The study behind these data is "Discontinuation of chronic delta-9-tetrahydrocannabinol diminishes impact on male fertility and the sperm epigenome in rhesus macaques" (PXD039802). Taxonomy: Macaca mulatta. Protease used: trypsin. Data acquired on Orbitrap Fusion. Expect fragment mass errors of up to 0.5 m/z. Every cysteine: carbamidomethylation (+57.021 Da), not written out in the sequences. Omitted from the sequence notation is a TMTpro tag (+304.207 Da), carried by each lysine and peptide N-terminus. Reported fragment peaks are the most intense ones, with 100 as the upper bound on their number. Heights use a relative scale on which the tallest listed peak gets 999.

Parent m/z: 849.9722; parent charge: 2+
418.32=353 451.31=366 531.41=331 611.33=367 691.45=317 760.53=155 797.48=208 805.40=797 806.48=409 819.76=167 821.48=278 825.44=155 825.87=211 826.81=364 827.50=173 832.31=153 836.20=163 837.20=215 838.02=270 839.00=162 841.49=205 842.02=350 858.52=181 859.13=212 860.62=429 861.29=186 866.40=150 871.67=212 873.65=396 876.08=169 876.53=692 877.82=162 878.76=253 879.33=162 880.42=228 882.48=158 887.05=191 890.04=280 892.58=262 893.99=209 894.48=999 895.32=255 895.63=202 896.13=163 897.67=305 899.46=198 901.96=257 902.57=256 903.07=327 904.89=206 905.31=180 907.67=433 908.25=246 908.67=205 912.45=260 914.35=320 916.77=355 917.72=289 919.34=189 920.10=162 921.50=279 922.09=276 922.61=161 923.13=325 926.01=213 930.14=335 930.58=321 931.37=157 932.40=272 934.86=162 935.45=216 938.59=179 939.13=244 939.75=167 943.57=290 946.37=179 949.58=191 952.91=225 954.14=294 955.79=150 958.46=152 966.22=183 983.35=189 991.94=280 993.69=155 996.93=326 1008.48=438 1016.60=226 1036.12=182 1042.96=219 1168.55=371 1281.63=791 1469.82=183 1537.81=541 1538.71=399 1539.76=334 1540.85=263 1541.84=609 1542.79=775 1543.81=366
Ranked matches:
1. LLCNPWCK | 99%
Calculated monoisotopic mass: 1697.9242 Da | Mass error: +3.3 ppm | Share of listed intensity explained: 22% | Protein: Protein-glutamine gamma-glutamyltransferase 4 (TGM4, A0A5F8AHV0) | Position in protein: 136-143 | Species: Macaca mulatta | Order taken from the database: none
Peak identities: [(418.32, "b1+"), (451.31, "y1+"), (531.41, "b2+"), (611.33, "y2+"), (691.45, "b3+"), (797.48, "y3+"), (805.40, "b4+"), (806.48, "b4+ 13C"), (894.48, "y4+"), (895.32, "y4+ 13C"), (902.57, "b5+"), (1008.48, "y5+"), (1168.55, "y6+"), (1281.63, "y7+")]